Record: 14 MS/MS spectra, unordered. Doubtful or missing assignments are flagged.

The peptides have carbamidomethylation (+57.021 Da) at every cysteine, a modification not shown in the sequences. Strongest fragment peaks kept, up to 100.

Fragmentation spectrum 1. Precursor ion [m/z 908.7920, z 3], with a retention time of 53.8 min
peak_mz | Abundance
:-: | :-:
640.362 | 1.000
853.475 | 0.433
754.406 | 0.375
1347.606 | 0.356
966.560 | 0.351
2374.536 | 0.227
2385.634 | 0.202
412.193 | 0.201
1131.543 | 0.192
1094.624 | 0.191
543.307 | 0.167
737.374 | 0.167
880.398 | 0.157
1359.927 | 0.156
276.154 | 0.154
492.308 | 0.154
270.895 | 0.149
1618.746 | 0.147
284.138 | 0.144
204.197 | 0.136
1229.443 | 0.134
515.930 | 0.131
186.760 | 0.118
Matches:
1) KIDPETGNEFESPWQIVNPPGLEK 90%
Calculated monoisotopic mass: 2723.3443 Da
Annotated peaks: 276.154 = y2; 284.138 = internal-PW; 543.307 = y5; 640.362 = y6; 737.374 = y7-NH3; 754.406 = y7; 853.475 = y8; 966.560 = y9; 1094.624 = y10; 1131.543 = b10; 1347.606 = b12

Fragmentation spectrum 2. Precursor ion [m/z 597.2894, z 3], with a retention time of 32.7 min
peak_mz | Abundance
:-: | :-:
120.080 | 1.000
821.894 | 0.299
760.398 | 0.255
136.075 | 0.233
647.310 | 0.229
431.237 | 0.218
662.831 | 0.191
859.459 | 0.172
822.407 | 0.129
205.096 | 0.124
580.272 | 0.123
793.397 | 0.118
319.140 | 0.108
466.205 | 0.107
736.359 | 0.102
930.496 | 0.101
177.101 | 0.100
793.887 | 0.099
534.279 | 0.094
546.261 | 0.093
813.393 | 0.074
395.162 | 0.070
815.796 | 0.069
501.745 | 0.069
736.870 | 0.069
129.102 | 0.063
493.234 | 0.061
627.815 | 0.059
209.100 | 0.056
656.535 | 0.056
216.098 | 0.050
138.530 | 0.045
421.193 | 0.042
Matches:
1) FGNFAGEHAVITDGAQR 99%
Calculated monoisotopic mass: 1788.8543 Da
Annotated peaks: 120.080 = imm(F); 177.101 = a2; 205.096 = b2; 209.100 = internal-HA; 319.140 = b3; 395.162 = internal-AGEH; 431.237 = y4; 466.205 = b4; 534.279 = y10^2; 546.261 = y5; 647.310 = y6; 662.831 = y13^2; 736.359 = y14^2; 760.398 = y7; 793.397 = y15^2; 813.393 = y16-NH3^2; 821.894 = y16^2; 859.459 = y8; 930.496 = y9

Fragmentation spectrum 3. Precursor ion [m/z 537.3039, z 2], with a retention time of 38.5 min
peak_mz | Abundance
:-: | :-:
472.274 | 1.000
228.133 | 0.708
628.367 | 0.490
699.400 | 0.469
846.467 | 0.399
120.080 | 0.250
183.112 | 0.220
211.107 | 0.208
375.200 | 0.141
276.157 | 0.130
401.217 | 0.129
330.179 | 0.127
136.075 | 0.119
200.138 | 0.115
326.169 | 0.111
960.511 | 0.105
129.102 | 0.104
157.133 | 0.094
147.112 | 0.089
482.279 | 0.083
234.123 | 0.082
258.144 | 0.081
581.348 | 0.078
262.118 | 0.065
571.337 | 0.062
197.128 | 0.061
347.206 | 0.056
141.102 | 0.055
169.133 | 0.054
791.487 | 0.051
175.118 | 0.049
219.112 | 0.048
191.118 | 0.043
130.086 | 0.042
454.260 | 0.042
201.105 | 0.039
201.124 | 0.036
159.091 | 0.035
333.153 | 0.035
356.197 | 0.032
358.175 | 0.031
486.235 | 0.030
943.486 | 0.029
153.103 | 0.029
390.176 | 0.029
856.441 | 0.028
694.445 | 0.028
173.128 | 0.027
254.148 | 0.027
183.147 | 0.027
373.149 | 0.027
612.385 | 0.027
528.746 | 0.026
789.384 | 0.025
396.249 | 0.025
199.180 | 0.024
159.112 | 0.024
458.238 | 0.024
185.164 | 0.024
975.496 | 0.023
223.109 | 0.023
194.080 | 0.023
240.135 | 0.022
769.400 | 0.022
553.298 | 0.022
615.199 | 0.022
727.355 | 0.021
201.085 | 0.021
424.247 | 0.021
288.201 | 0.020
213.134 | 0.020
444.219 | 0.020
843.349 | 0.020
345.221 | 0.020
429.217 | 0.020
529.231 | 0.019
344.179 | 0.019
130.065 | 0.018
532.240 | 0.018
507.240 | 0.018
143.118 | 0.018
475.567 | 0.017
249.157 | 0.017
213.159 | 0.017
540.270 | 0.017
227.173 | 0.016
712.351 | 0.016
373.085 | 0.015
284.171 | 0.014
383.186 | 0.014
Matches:
1) LNFAGVPVEK 99%
Calculated monoisotopic mass: 1072.5917 Da
Annotated peaks: 120.080 = imm(F); 129.102 = y1-H2O; 130.086 = y1-NH3; 147.112 = y1; 169.133 = internal-VP-CO; 191.118 = internal-FA-CO; 197.128 = internal-VP; 200.138 = a2; 211.107 = b2-NH3; 219.112 = internal-FA; 228.133 = b2; 234.123 = internal-NF-CO; 254.148 = internal-GVP; 258.144 = y2-H2O; 262.118 = internal-NF; 276.157 = y2; 326.169 = internal-PVE; 333.153 = internal-NFA; 347.206 = a3; 358.175 = b3-NH3; 375.200 = b3; 390.176 = internal-NFAG; 454.260 = y4-H2O; 472.274 = y4; 486.235 = b5-NH3; 571.337 = y5; 628.367 = y6; 699.400 = y7; 846.467 = y8; 943.486 = y9-NH3; 960.511 = y9

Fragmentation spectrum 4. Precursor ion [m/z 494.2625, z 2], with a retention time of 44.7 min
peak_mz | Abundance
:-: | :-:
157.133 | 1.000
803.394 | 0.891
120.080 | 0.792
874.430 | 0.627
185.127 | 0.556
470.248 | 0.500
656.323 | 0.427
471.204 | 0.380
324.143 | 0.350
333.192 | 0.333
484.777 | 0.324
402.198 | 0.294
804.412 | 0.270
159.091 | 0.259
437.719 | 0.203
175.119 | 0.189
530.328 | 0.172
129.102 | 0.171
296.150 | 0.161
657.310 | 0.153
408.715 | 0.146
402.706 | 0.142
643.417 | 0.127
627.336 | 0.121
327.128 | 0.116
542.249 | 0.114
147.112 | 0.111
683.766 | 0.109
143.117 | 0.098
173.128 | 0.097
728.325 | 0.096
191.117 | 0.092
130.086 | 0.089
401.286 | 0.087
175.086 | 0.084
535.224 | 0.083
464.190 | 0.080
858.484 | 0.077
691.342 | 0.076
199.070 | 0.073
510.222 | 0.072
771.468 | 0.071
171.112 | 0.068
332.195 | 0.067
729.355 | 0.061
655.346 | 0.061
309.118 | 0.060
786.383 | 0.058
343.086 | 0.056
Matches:
1) LAFWHWK 99%
Calculated monoisotopic mass: 986.5127 Da
Annotated peaks: 120.080 = imm(F); 129.102 = y1-H2O; 130.086 = y1-NH3; 147.112 = y1; 157.133 = a2; 159.091 = imm(W); 185.127 = b2; 296.150 = internal-WH-CO; 324.143 = internal-WH; 332.195 = b3; 333.192 = y2; 402.198 = y5^2; 437.719 = y6^2; 470.248 = y3; 510.222 = internal-WHW; 542.249 = internal-AFWH; 656.323 = y4; 803.394 = y5; 874.430 = y6

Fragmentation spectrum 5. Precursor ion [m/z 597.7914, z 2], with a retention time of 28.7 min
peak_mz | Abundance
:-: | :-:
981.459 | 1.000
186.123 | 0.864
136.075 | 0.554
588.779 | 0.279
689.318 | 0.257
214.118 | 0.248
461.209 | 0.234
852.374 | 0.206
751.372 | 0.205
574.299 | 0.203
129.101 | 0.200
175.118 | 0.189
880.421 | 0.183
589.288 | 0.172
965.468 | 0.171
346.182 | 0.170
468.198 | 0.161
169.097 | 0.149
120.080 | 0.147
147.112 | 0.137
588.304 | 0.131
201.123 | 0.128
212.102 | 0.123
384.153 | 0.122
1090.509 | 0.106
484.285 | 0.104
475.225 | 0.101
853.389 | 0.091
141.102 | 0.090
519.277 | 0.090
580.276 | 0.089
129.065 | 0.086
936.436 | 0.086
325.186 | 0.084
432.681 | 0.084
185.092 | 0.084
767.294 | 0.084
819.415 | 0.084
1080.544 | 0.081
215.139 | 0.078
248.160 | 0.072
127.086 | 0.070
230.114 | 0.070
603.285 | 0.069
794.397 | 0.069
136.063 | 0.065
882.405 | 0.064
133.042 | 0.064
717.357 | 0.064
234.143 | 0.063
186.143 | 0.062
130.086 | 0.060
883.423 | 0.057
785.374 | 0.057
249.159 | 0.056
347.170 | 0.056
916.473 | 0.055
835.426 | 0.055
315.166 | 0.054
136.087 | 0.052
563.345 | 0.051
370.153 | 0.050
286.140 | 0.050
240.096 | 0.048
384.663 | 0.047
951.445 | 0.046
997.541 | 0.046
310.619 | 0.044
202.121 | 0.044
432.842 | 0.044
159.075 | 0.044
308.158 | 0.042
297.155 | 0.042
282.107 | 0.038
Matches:
1) NVTEYLQGDR 99%
Calculated monoisotopic mass: 1193.5677 Da
Annotated peaks: 136.075 = imm(Y); 175.118 = y1; 186.123 = a2; 201.123 = internal-VT; 214.118 = b2; 286.140 = y5-NH3^2; 297.155 = b3-H2O; 315.166 = b3; 347.170 = y3; 475.225 = y4; 588.304 = y5; 588.779 = precursor-H2O^2; 589.288 = precursor-NH3^2; 751.372 = y6; 880.421 = y7; 981.459 = y8; 1080.544 = y9

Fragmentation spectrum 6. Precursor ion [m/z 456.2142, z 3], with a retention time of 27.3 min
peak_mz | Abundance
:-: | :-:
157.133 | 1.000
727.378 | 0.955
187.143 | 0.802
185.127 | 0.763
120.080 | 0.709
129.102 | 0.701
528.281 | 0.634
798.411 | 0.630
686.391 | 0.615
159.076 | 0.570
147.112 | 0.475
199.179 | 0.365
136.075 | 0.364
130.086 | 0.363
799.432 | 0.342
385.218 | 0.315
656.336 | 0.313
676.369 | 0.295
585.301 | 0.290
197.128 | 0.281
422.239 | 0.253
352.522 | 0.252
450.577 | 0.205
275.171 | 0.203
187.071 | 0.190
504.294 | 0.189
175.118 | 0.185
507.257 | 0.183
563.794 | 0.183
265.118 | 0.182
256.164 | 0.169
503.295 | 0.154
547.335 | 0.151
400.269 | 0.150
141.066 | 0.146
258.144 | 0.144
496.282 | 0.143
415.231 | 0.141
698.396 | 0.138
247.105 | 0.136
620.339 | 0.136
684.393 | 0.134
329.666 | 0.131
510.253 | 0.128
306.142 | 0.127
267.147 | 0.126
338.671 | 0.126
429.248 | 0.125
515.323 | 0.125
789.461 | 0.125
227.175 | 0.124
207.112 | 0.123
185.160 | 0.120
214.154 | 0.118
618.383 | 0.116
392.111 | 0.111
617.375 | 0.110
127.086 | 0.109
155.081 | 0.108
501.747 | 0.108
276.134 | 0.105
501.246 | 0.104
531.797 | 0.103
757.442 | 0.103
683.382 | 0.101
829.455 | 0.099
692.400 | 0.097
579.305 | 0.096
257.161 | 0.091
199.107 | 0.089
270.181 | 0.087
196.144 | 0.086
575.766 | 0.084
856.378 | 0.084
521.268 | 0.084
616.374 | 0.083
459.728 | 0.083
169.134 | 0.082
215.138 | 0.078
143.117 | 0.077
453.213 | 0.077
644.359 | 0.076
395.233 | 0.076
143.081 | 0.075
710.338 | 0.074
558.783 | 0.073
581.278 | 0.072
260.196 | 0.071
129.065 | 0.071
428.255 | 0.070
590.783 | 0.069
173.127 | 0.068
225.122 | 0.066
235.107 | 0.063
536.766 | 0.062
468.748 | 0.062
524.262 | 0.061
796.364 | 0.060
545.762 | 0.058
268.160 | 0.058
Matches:
1) DADEM(ox)IEFPKR 90%
Calculated monoisotopic mass: 1365.6235 Da
Annotated peaks: 120.080 = imm(F); 159.076 = a2; 175.118 = y1; 187.071 = b2; 395.233 = y6^2; 400.269 = y3; 468.748 = y7^2; 524.262 = y8-H2O^2; 547.335 = y4; 558.783 = y9-CH4SO^2; 590.783 = y9^2; 676.369 = y5; 789.461 = y6

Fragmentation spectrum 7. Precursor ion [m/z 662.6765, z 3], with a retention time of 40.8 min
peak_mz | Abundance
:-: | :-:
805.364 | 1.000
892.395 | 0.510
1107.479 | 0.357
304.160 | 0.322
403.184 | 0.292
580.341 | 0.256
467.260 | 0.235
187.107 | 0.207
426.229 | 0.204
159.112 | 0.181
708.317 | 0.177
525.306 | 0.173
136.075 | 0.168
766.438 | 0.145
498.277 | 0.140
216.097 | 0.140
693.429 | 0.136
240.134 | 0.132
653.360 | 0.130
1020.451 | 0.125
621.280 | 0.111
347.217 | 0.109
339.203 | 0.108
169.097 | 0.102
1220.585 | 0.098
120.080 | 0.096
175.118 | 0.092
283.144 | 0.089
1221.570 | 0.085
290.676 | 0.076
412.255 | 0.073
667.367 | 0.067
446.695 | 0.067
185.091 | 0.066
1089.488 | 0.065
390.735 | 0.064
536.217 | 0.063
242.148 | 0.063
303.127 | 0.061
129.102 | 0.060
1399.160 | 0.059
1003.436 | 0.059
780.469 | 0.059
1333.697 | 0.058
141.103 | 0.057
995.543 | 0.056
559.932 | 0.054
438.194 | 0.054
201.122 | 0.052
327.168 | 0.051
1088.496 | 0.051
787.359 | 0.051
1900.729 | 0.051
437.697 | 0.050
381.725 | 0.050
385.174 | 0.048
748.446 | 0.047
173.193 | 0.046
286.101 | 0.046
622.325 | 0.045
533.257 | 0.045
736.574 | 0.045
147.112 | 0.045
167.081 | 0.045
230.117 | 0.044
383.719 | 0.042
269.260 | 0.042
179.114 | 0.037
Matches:
1) VSPAAVQLLSQSPSTTDER 99%
Calculated monoisotopic mass: 1985.0065 Da
Annotated peaks: 159.112 = a2; 167.081 = internal-SP-H2O; 169.097 = b2-H2O; 175.118 = y1; 185.091 = internal-SP; 187.107 = b2; 201.122 = internal-LS; 216.097 = internal-SQ; 240.134 = internal-PAA; 242.148 = internal-QL; 303.127 = internal-SQS; 304.160 = y2; 339.203 = internal-PAAV; 403.184 = y7^2; 412.255 = internal-AVQL; 426.229 = b5; 437.697 = y8-H2O^2; 438.194 = y8-NH3^2; 446.695 = y8^2; 467.260 = internal-PAAVQ; 525.306 = b6; 580.341 = internal-PAAVQL; 621.280 = y5; 653.360 = b7; 708.317 = y6; 748.446 = b8-H2O; 766.438 = b8; 787.359 = y7-H2O; 805.364 = y7; 892.395 = y8; 1003.436 = y9-NH3; 1020.451 = y9; 1089.488 = y10-H2O; 1107.479 = y10; 1220.585 = y11

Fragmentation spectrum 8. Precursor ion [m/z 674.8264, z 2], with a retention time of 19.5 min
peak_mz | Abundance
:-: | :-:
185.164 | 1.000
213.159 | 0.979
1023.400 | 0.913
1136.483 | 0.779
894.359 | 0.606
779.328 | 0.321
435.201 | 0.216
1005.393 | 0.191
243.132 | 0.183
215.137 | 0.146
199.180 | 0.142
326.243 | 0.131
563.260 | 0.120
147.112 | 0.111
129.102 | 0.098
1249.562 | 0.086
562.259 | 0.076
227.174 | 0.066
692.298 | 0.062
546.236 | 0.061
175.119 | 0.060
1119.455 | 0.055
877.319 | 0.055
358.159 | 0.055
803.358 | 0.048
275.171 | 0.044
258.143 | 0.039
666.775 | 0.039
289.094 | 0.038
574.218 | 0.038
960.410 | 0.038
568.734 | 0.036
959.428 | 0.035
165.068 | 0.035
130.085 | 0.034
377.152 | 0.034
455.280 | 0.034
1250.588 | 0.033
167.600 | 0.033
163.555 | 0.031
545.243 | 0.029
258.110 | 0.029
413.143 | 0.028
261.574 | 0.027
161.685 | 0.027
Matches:
1) VLIEDSEQCQK 99%
Calculated monoisotopic mass: 1347.6340 Da
Annotated peaks: 129.102 = y1-H2O; 130.085 = y1-NH3; 147.112 = y1; 185.164 = a2; 199.180 = internal-LI-CO; 213.159 = b2; 215.137 = internal-IE-CO; 227.174 = internal-LI; 243.132 = internal-IE; 258.143 = y2-NH3; 275.171 = y2; 289.094 = internal-QC; 326.243 = b3; 358.159 = internal-IED; 435.201 = y3; 455.280 = b4; 546.236 = y4-NH3; 563.260 = y4; 692.298 = y5; 779.328 = y6; 894.359 = y7; 1005.393 = y8-H2O; 1023.400 = y8; 1119.455 = y9-NH3; 1136.483 = y9; 1249.562 = y10

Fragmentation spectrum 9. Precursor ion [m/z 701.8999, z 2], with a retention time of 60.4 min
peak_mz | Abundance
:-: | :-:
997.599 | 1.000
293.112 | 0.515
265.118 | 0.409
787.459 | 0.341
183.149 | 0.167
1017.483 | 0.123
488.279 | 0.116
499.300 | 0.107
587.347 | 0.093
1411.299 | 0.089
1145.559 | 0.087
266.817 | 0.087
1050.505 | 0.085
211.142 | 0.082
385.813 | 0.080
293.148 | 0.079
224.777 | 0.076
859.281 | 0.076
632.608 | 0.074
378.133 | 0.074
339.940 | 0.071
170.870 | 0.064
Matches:
1) EYIPLSLVELAR 90%
Calculated monoisotopic mass: 1401.7868 Da
Annotated peaks: 183.149 = internal-IP-CO; 211.142 = internal-IP; 265.118 = a2; 293.112 = b2; 488.279 = y4; 499.300 = y9^2; 587.347 = y5; 787.459 = y7; 997.599 = y9

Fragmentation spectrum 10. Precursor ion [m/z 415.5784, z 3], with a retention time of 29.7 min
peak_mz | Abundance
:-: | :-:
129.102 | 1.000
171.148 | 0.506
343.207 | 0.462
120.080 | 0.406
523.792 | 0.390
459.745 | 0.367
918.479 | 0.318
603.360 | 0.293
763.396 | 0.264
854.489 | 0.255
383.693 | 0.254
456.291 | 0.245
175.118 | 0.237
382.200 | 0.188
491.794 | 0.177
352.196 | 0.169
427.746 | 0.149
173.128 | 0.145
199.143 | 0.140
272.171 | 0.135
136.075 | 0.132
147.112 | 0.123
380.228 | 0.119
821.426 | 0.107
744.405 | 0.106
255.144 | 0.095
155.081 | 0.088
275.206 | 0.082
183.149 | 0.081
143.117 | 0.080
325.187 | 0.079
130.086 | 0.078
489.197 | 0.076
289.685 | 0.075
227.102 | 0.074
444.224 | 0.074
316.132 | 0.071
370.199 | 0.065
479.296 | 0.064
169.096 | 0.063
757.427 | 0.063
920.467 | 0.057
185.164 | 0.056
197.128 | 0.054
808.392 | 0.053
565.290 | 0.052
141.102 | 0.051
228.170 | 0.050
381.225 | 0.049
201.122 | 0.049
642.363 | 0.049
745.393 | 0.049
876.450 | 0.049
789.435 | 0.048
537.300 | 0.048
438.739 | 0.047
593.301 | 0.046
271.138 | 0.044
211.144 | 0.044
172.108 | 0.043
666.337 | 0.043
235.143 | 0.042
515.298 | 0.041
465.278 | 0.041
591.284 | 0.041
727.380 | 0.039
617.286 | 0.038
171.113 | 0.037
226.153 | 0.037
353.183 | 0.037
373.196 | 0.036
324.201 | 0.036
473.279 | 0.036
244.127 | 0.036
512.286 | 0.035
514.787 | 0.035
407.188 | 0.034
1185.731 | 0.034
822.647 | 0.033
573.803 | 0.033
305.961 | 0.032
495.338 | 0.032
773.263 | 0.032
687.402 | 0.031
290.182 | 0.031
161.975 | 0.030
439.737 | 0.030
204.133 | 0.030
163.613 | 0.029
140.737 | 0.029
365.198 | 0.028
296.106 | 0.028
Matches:
1) VVKPAM(ox)FIAPR 99%
Calculated monoisotopic mass: 1243.7111 Da
Annotated peaks: 120.080 = imm(F); 171.148 = a2; 172.108 = y3^2; 175.118 = y1; 199.143 = b2; 204.133 = b4-NH3^2; 255.144 = y2-NH3; 272.171 = y2; 316.132 = internal-PAM(ox); 343.207 = y3; 427.746 = y8-CH4SO^2; 444.224 = internal-KPAM(ox); 456.291 = y4; 459.745 = y8^2; 491.794 = y9-CH4SO^2; 523.792 = y9^2; 603.360 = y5; 642.363 = b6; 757.427 = y7-CH4SO; 789.435 = b7; 821.426 = y7; 854.489 = y8-CH4SO; 918.479 = y8

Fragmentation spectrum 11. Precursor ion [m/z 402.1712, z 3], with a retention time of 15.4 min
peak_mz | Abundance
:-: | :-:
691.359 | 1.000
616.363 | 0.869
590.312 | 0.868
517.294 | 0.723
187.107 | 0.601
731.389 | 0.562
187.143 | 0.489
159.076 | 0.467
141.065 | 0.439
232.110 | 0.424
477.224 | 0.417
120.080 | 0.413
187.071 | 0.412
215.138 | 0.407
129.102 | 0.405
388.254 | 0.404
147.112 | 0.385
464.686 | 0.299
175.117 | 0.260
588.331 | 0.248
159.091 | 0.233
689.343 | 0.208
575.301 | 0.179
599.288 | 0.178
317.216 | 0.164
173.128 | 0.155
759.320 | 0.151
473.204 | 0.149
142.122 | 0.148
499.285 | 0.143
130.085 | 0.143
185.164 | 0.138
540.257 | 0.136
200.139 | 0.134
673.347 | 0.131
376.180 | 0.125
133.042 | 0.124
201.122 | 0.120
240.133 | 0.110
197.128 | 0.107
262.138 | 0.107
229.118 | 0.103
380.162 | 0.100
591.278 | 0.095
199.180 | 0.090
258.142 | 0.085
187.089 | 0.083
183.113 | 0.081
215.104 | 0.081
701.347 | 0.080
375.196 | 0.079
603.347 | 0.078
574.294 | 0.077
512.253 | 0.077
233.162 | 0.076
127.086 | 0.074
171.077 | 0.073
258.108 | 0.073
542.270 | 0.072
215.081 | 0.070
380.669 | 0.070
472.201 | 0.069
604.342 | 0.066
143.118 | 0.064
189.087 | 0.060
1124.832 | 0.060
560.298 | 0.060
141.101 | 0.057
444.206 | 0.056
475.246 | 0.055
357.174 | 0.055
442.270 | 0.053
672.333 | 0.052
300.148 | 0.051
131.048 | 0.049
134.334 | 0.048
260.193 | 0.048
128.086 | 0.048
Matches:
1) CVWCSHAER 90%
Calculated monoisotopic mass: 1203.4913 Da
Annotated peaks: 133.042 = a1; 159.091 = imm(W); 175.117 = y1; 232.110 = a2; 300.148 = y5^2; 375.196 = y3; 380.162 = y6^2; 464.686 = y7-NH3^2; 473.204 = y7^2; 512.253 = y4; 599.288 = y5; 759.320 = y6

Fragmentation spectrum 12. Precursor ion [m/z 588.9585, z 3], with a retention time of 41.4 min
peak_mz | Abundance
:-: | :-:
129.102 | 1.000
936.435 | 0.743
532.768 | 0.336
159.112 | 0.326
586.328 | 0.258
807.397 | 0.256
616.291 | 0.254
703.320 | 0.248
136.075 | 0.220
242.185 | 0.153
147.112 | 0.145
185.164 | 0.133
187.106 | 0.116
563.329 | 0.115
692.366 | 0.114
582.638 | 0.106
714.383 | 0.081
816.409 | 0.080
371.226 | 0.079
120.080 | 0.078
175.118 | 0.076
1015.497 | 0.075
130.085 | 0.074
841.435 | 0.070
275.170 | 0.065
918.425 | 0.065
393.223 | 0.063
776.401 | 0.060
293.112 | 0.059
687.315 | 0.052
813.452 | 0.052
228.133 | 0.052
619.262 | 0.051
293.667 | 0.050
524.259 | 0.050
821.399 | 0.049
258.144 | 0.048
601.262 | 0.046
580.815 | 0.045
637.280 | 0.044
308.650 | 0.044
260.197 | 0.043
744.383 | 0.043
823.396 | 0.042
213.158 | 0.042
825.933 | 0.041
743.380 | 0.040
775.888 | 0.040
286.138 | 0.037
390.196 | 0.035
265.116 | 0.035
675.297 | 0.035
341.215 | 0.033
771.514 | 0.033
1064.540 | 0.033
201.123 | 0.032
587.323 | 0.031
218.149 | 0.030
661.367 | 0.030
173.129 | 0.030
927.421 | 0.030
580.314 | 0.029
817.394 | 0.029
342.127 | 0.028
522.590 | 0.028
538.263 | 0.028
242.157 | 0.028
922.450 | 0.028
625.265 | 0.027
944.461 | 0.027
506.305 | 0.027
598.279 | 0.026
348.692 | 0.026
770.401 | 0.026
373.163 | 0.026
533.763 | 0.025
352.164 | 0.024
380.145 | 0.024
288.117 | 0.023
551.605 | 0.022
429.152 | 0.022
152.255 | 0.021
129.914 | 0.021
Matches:
1) SVYESAIAQLSPEDQK 99%
Calculated monoisotopic mass: 1763.8578 Da
Annotated peaks: 129.102 = y1-H2O; 130.085 = y1-NH3; 136.075 = imm(Y); 147.112 = y1; 159.112 = a2; 187.106 = b2; 258.144 = y2-NH3; 275.170 = y2; 288.117 = internal-ESA; 308.650 = y5^2; 342.127 = internal-PED; 352.164 = y6^2; 380.145 = internal-YES; 390.196 = y3; 598.279 = y5-H2O; 616.291 = y5; 637.280 = b6; 703.320 = y6; 816.409 = y7; 821.399 = b8; 944.461 = y8; 1015.497 = y9

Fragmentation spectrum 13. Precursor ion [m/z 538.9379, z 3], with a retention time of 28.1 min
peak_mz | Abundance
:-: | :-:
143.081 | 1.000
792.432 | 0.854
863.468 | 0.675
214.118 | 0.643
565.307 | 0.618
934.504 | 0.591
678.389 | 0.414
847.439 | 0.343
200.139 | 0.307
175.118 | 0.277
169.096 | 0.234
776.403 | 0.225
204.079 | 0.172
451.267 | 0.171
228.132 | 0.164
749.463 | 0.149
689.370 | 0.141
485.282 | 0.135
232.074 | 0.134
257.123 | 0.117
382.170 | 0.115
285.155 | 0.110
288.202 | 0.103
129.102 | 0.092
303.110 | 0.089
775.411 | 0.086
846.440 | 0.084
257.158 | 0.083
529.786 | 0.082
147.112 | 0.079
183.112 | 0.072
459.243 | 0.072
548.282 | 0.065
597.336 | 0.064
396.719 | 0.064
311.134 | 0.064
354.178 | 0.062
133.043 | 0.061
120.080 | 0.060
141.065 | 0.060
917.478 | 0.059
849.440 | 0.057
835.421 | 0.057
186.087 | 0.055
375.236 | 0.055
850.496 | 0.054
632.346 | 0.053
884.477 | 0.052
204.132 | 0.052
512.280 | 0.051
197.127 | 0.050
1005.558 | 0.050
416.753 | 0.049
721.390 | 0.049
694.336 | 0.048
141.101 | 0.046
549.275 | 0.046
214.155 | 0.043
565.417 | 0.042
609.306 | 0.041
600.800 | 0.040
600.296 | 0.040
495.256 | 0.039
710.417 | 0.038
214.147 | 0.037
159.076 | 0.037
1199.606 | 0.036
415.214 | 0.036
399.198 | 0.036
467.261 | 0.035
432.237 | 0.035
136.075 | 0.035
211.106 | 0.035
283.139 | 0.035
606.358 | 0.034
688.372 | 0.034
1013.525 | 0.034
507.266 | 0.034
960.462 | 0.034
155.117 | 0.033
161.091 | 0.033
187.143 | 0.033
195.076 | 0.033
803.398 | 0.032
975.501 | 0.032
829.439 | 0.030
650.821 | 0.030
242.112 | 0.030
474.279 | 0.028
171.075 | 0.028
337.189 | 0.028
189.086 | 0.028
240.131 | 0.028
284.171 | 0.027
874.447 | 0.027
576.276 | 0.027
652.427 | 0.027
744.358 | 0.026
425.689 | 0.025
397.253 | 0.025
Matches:
1) NLSTGEESSLAELHK 90%
Calculated monoisotopic mass: 1613.7897 Da
Annotated peaks: 129.102 = y1-H2O; 147.112 = y1; 200.139 = a2; 211.106 = b2-NH3; 228.132 = b2; 284.171 = y2; 397.253 = y3; 507.266 = y9^2; 597.336 = y5; 600.296 = y11^2; 600.800 = y11^2 iso1; 650.821 = y12^2; 694.336 = y13^2; 710.417 = y6; 884.477 = y8; 1013.525 = y9

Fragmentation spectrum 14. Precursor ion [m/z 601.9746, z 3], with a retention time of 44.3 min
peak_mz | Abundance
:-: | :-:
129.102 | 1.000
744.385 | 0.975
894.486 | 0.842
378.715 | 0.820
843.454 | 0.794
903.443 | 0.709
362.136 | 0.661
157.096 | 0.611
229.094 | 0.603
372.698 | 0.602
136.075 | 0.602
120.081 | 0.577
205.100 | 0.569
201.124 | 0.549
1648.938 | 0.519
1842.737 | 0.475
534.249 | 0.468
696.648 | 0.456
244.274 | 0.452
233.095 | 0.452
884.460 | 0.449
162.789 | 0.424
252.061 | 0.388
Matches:
1) TMEVVTQLGTPLDGSAGK 60%
2) anything else 40%
Annotated peaks: 129.102 = y1-H2O; 205.100 = a2; 233.095 = b2; 362.136 = b3; 372.698 = y8^2; 534.249 = y6; 744.385 = y8

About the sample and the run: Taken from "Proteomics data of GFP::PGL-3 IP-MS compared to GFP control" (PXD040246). Sample origin: Caenorhabditis elegans. Conditions of this sample: material: embryos; treatment: heat stress (26 °C); extract: GFP-Trap immunoprecipitation. Protease: trypsin. How were the spectra acquired? On Orbitrap Exploris 480, using HCD.